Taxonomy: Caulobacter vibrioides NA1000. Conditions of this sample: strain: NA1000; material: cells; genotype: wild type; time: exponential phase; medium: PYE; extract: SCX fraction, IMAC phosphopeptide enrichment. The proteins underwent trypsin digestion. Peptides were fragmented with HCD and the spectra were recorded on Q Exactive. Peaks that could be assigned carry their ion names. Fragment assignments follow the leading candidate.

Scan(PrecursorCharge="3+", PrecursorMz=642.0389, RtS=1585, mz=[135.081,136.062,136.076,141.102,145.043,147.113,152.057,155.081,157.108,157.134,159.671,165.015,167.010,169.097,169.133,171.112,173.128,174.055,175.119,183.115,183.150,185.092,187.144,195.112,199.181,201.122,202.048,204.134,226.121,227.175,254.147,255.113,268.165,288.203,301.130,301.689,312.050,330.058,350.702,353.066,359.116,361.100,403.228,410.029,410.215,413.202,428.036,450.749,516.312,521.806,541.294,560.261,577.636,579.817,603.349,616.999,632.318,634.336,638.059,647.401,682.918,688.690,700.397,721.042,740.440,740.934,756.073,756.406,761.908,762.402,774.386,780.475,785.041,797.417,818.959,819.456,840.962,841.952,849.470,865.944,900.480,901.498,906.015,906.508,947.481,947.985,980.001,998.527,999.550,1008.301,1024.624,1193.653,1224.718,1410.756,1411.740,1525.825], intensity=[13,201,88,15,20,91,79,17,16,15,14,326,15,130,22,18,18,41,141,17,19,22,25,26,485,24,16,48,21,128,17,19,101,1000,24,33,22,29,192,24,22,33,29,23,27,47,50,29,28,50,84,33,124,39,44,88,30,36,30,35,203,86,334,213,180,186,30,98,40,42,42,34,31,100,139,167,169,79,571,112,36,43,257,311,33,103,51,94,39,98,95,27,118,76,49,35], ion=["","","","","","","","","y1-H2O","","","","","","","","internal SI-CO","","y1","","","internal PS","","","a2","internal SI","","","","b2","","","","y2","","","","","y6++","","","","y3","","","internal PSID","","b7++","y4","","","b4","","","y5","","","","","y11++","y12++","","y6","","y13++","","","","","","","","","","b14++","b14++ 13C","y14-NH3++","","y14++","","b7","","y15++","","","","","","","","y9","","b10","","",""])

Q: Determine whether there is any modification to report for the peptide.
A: Reportable modification: yes; dioxidation on W3.

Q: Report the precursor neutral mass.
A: Computed: 1923.095 Da. Method: (m/z − 1.00728) × 3.

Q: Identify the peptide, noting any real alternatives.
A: {"LLW[Dioxidation]DALRPVKPSIDLR": "90%"}

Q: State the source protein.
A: Glucose-6-phosphate isomerase (pgi, B8GY92), residues 159 to 174.

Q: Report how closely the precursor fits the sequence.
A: The calculated m/z comes out at 642.0387, for an error of +0.4 ppm.

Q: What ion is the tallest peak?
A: m/z 288.203 corresponds to y2, i.e. the last 2 residues (LR), charge 1+.